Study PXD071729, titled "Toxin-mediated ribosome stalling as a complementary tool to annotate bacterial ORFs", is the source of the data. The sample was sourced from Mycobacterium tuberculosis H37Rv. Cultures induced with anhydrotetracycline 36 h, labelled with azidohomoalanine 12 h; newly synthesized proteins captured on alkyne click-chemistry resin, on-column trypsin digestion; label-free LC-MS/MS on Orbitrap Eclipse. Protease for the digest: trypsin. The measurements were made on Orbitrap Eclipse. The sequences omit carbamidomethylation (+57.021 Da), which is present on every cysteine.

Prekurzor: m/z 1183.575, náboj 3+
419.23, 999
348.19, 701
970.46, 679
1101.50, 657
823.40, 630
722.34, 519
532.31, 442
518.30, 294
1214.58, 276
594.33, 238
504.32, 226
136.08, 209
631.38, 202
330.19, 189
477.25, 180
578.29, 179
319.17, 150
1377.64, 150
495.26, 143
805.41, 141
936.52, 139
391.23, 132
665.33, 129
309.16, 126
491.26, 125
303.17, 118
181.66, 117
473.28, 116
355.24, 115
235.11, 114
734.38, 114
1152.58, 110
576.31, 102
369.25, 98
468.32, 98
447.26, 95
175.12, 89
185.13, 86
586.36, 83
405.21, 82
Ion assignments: 175.12 is y1 +R, 319.17 is y3 +GS, 491.26 is y5 +AT, 578.29 is y6 +S, 665.33 is y7 +S, 722.34 is y8 +G, 823.40 is y9 +T, 970.46 is y10 +F, 1101.50 is y11 +M, 1214.58 is y12 +L, 1377.64 is y13 +Y, 185.13 is b2 +AL, 348.19 is b3 +Y, 419.23 is b4 +A, 532.31 is b5 +I, 631.38 is b6 +V, 391.23 is a4, 504.32 is a5, 235.11 is int YA, 309.16 is int PGPG, 447.26 is int YAIV, 495.26 is int PGPGSV, 136.08 is Imm-Y
Potential peptides: {"ALYAIVPGPGSVVGTAITDNCDYLMFTGSSATGSR": "high"}
Modified residues: only the fixed ones; Monoisotopic mass: 3547.6963 Da; Share of listed intensity explained: 75%; Backbone bonds with an ion: 16 of 34; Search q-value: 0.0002; Neutral mass: 3547.703 Da; Residues whose order the peaks leave open: A1-L2, P7-D22, A31-T32, G33-S34